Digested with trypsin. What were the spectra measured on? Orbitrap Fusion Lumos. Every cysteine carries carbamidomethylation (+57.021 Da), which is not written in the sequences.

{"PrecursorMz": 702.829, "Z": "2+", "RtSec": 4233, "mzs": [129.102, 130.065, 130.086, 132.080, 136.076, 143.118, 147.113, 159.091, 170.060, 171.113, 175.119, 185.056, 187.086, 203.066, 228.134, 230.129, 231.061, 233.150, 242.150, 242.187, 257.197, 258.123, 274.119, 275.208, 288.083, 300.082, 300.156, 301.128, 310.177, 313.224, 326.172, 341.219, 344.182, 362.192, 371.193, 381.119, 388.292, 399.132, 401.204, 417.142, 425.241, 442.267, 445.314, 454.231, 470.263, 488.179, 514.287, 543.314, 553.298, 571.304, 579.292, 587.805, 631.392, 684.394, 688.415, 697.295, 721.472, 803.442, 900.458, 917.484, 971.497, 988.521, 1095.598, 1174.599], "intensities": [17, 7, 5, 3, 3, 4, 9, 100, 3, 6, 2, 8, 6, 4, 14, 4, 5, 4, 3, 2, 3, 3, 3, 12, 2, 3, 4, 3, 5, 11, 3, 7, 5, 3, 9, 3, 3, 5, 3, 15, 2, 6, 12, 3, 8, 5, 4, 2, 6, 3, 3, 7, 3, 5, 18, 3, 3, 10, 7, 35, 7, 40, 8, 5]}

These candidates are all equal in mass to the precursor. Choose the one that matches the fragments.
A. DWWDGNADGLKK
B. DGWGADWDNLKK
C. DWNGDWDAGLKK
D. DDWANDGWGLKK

Option: D; peptide: DDWANDGWGLKK.

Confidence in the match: near certain, 99%
Fragment annotation: 147.113 [y1], 275.208 [y2], 388.292 [y3], 445.314 [y4], 631.392 [y5], 688.415 [y6], 803.442 [y7], 917.484 [y8], 988.521 [y9], 1174.599 [y10], 587.805 [y10++], 231.061 [b2], 417.142 [b3], 488.179 [b4], 129.102 [y1-H2O], 130.086 [y1-NH3], 257.197 [y2-H2O], 900.458 [y8-NH3], 971.497 [y9-NH3], 579.292 [y10-NH3++], 399.132 [b3-H2O], 203.066 [a2], 143.118 [GL-CO internal], 171.113 [GL internal], 230.129 [WA-CO internal], 242.187 [LK internal], 258.123 [WA internal], 301.128 [GWG internal], 159.091 [immonium W]